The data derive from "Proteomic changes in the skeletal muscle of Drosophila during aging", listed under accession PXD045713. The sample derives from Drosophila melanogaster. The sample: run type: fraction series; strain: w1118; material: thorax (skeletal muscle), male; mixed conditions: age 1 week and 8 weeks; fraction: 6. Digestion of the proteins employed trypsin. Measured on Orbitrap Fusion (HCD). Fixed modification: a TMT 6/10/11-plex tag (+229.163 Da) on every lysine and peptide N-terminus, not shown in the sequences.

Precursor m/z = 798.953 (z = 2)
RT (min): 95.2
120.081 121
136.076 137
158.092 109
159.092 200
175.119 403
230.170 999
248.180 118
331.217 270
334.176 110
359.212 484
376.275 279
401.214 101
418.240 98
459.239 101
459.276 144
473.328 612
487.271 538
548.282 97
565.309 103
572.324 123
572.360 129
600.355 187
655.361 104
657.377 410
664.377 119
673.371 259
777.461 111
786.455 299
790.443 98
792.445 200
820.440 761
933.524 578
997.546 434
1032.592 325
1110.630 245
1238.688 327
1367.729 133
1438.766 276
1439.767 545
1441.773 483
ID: EQLGYIVFSGVR
Confidence: 99%
Competing matches: n/a
Modifications: only the fixed ones
Formula: C71[13C]4H118N17[15N]O20
Monoisotopic mass: 1595.8874 Da
Explained intensity: 68%
Backbone bonds with an ion: 9 of 11
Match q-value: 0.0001
Protein: Insulin-degrading enzyme (Ide, P22817)
Position in protein: 801-812
Protein's organism: Drosophila melanogaster
Order not shown by the fragments: S9-V11
Assigned peaks: immonium F 120.081, immonium Y 136.076, y1-NH3 158.092, y1 175.119, whole tag 230.170, a1 331.217, LGY internal 334.176, b1 359.212, y4-NH3 401.214, y4 418.240, a2 459.276, b2 487.271, y5-NH3 548.282, y5 565.309, a3 572.360, b3 600.355, b4 657.377, y6 664.377, y7 777.461, precursor-NH3²⁺ 790.443, a5 792.445, b5 820.440, b6 933.524, y9 997.546, b7 1032.592, y10 1110.630, y11 1238.688